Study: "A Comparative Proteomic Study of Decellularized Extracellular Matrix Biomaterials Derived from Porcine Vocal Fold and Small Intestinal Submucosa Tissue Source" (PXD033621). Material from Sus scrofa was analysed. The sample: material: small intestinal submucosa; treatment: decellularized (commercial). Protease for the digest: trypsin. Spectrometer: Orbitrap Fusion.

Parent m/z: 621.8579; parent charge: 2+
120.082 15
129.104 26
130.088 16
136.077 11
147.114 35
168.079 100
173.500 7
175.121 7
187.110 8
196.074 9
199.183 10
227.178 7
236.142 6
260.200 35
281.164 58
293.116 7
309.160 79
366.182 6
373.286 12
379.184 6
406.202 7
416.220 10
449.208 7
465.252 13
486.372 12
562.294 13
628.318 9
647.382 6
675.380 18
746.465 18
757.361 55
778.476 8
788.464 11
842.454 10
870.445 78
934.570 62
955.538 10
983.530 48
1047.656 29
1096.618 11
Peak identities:
ion	m/z
y1-H2O	129.104
y1-NH3	130.088
y1	147.114
y2	260.200
y3	373.286
y4	486.372
b5	628.318
b6	757.361
a7	842.454
b7	870.445
a8	955.538
b8	983.530
b9	1096.618
Interpretation: VEWVNELILK, probability 80%